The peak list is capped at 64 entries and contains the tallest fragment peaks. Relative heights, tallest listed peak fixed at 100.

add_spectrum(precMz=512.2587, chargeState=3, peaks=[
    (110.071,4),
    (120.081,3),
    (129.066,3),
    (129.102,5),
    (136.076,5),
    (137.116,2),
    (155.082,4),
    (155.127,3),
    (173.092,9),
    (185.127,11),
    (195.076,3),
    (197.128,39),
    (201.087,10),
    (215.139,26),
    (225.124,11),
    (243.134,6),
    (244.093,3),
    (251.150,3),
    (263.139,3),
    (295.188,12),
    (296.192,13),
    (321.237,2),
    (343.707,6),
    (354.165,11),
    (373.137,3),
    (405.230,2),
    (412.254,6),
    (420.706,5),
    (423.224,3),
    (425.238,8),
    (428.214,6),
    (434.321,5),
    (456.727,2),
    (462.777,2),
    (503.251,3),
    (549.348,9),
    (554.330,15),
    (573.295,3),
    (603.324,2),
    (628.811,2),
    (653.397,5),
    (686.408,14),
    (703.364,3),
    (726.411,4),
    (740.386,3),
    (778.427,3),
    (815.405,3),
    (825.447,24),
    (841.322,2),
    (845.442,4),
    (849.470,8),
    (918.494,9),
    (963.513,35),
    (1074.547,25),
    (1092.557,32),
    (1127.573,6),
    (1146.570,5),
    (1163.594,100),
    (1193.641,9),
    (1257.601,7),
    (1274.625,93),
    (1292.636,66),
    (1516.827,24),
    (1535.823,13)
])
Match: ELEAENYHDIK[+8.0142]R[+10.0083], probability 99%
Explained intensity: 66%; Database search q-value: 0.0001; Protein: Spectrin beta chain, non-erythrocytic 1 (SPTBN1, Q01082); Residues: 487-498; Neutral mass: 1533.754 Da
Peak annotations: immonium H (110.071) | immonium Y (136.076) | int(EA-CO) (173.092) | y1 (185.127) | int(EA) (201.087) | a2 (215.139) | b2-H2O (225.124) | b2 (243.134) | int(EN) (244.093) | y2 (321.237) | y5^2+ (343.707) | b3-H2O (354.165) | y6^2+ (425.238) | y3 (434.321) | y4 (549.348) | y9-H2O^2+ (573.295) | y5 (686.408) | y11^2+ (703.364) | y6 (849.470) | y7 (963.513) | y8-H2O (1074.547) | y8 (1092.557) | y9-NH3 (1146.570) | y9 (1163.594) | y10-H2O (1274.625) | y10 (1292.636)

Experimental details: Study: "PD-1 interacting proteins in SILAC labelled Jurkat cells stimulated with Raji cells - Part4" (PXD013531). The sample under study is from Homo sapiens. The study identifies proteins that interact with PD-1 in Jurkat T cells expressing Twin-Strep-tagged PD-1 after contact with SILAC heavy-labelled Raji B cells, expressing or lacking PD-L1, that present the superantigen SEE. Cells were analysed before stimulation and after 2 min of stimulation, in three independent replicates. Experimental condition: strain: Jurkat T cells with heavy-labelled Raji B cells; material: PD-1-OST affinity-purified complexes from cell lysate; extract: Strep-Tactin affinity purification. The protein sample was treated with trypsin for digestion. Analysis was carried out on Orbitrap Fusion Lumos. Fragment peaks have been charge-reduced to 1+ wherever their charge could be determined.